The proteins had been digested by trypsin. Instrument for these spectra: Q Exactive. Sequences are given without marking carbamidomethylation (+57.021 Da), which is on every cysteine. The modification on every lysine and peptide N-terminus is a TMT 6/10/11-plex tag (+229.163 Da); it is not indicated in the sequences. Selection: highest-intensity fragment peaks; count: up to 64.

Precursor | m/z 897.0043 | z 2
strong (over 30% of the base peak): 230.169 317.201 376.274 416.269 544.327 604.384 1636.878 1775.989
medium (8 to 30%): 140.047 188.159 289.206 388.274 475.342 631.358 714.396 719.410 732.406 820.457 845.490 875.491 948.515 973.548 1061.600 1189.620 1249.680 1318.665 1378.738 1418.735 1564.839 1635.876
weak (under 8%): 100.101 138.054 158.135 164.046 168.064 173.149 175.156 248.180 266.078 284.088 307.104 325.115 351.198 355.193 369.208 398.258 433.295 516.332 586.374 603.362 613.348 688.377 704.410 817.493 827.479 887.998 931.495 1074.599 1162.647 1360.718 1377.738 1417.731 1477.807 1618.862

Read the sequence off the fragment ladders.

Since the precursor at m/z 897.0043 has charge 2+, its neutral mass is 1791.994 Da.

Stepping through the y ions from the C-terminus, beginning from water plus a proton (19.018):
y1 376.274: +357.256 = K(+229.16)
y2 475.342: +99.068 = V
y3 604.384: +129.042 = E
y4 719.410: +115.026 = D
y5 820.457: +101.047 = T
y6 948.515: +128.058 = Q
y7 1061.600: +113.085 = L/I
y8 1162.647: +101.047 = T
y9 1249.680: +87.033 = S
y10 1377.738: +128.058 = Q
Last y ion to MH+: 415.26 = a gap, perhaps S + V, after taking off the terminal +229.16

b ladder (N-terminus first), start = proton (1.007):
b1 317.201: +316.194 = S with the terminal +229.16
b2 416.269: +99.068 = V
b3 544.327: +128.058 = Q
b4 631.358: +87.031 = S
b5 732.406: +101.048 = T
b6 845.490: +113.084 = L/I
b7 973.548: +128.058 = Q
b8 1074.599: +101.051 = T
b9 1189.620: +115.021 = D
b10 1318.665: +129.045 = E
b11 1417.731: +99.066 = V
MH+ minus water minus the last b ion: 357.26 = K(+229.16)

Result: SVQSTLQTDEVK, 1791.998 Da (calculated). The masses do not tell L from I, so that choice is not read from the ladders.

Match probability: 99%
Peaks accounted for: 230.169: intact tag, 289.206: a1, 317.201: b1, 376.274: y1, 388.274: a2, 398.258: b2-H2O, 416.269: b2, 475.342: y2, 516.332: a3, 544.327: b3, 586.374: y3-H2O, 603.362: a4, 604.384: y3, 613.348: b4-H2O, 631.358: b4, 704.410: a5, 714.396: b5-H2O, 719.410: y4, 732.406: b5, 817.493: a6, 820.457: y5, 827.479: b6-H2O, 845.490: b6, 887.998: precursor-H2O++, 931.495: y6-NH3, 948.515: y6, 973.548: b7, 1061.600: y7, 1074.599: b8, 1162.647: y8, 1189.620: b9, 1249.680: y9, 1318.665: b10, 1360.718: y10-NH3, 1377.738: y10, 1417.731: b11